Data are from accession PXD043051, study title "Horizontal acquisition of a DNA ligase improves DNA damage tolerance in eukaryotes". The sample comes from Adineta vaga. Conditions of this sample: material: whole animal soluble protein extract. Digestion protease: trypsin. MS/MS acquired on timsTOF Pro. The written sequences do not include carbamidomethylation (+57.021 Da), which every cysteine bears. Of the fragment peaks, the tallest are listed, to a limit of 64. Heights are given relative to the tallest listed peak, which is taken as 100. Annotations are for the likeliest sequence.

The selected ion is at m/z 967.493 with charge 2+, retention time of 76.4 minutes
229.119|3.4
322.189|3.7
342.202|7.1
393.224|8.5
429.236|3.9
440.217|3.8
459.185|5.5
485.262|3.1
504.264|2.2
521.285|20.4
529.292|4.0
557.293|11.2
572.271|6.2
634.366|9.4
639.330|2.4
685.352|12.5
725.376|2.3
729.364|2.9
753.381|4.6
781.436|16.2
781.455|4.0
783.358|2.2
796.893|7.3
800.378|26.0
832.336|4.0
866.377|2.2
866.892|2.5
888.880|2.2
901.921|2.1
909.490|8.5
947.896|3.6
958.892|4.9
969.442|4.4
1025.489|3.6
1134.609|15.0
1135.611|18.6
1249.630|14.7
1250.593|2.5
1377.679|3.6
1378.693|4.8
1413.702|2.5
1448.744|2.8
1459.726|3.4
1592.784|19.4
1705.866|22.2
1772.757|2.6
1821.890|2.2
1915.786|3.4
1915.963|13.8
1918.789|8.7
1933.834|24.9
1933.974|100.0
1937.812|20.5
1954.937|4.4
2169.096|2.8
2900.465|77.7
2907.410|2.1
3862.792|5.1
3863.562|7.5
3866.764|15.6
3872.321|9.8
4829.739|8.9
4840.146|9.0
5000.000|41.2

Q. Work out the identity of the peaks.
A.
| m/z | ion |
|---|---|
| 322.189 | y2+ +FR |
| 393.224 | y3+ +A |
| 521.285 | y4+ +Q |
| 634.366 | y5+ +L |
| 781.436 | y6+ +F |
| 909.490 | y7+ +Q |
| 1134.609 | y9+ +PQ |
| 1249.630 | y10+ +D |
| 1377.679 | y11+ +Q |
| 753.381 | y13++ +GA |
| 1592.784 | y14+ +S |
| 796.893 | y14++ |
| 1705.866 | y15+ +L |
| 229.119 | b2+ +VE |
| 342.202 | b3+ +L |
| 429.236 | b4+ +S |
| 557.293 | b6+ +GA |
| 685.352 | b7+ +Q |
| 800.378 | b8+ +D |
| 1025.489 | b10+ +PQ |
| 1413.702 | b13+ +QFL |
| 783.358 | b8-NH3+ |
| 1933.974 | prec+ |
| 1135.611 | y9+ 13C |
| 1378.693 | y11+ 13C |

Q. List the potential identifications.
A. VELSGAQDPQQFLQAFR
Reliability: firm, 99%

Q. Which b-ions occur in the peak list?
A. b2, b3, b4, b6, b7, b8, b10 and b13.